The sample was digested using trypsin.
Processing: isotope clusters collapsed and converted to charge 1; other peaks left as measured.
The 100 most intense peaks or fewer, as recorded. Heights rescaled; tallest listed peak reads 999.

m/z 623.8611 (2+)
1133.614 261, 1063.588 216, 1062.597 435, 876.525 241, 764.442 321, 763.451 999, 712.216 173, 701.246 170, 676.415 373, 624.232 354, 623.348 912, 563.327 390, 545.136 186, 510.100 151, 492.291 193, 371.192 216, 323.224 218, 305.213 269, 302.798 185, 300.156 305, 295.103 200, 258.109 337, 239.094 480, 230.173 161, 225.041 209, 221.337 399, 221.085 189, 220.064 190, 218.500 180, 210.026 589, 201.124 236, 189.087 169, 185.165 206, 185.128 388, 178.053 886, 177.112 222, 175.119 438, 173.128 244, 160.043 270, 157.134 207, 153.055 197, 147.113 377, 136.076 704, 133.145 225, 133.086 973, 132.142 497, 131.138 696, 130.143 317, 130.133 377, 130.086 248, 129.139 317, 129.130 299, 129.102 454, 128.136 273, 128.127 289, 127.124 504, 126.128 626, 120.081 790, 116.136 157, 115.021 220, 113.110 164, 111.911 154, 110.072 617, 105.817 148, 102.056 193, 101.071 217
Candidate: LADALSLAGLFR, probability 99%
Formula: C57H95N15O16 | Theoretical neutral mass: 1245.7081 Da | Mass error: -0.4 ppm | Neutral mass: 1245.708 Da | Order not shown by the fragments: G9-F11
Matched peaks: 175.119 (y1) | 492.291 (y4) | 563.327 (y5) | 676.415 (y6) | 763.451 (y7) | 876.525 (y8) | 1062.597 (y10) | 1133.614 (y11) | 185.128 (b2) | 300.156 (b3) | 371.192 (b4) | 157.134 (a2) | 258.109 (internal ADA) | 120.081 (immonium F)